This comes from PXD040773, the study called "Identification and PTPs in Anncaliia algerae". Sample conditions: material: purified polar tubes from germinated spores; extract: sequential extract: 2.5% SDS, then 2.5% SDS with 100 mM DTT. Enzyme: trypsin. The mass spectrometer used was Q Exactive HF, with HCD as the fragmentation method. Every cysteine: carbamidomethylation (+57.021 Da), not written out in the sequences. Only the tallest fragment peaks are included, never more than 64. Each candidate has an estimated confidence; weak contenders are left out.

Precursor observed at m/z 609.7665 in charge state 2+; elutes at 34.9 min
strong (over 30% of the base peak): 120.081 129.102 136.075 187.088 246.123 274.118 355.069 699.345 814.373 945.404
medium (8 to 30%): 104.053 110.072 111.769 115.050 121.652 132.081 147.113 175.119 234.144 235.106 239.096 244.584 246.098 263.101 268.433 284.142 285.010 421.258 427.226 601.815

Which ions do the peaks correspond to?
175.119  y1
421.258  y3
699.345  y5
814.373  y6
945.404  y7
274.118  b2
246.123  a2
235.106  int(DF-CO)
263.101  int(DF)
104.053  imm M
120.081  imm F
136.075  imm Y

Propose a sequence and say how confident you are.
SWMDYDFVR
Match confidence: 99%

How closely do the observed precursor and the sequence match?
Theory gives m/z 609.7660; the error is then +0.7 ppm.

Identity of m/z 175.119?
m/z 175.119, ion y1, the last residue (R), charge 1+.

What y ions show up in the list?
y1, y3, y5, y6 and y7.

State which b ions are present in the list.
b2.